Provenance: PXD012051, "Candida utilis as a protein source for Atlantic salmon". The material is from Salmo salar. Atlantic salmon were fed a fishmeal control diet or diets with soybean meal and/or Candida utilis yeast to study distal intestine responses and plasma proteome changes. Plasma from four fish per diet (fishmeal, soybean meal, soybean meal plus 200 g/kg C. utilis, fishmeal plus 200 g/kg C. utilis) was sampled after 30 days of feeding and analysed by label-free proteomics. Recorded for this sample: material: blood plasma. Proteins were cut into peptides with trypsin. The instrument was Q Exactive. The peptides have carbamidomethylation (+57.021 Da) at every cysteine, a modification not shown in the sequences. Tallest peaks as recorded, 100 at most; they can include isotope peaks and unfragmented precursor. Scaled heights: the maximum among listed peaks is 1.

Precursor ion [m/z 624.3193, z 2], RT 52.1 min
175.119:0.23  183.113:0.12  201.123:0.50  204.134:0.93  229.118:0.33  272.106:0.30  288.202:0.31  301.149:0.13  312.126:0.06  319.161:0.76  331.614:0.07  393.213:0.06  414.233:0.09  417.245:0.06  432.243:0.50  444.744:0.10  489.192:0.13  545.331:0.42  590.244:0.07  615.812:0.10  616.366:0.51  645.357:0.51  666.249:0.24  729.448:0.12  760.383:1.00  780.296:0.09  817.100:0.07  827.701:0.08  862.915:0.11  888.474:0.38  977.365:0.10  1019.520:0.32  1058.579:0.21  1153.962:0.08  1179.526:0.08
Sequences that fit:
1) EVMKDVEELR - 0.99
Modifications: none
Precursor mass error: +1.0 ppm
Intensity explained: 42%
Bond coverage: 7 of 9
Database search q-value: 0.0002
Observed mass: 1246.624 Da
Order not shown by the fragments: E1-V2, V6-E7
Ions assigned: y1 (175.119), y2 (288.202), y3 (417.245), y5 (645.357), y6 (760.383), y7 (888.474), y7^2+ (444.744), y8 (1019.520), b2 (229.118), a2 (201.123), parent-NH3^2+ (615.812)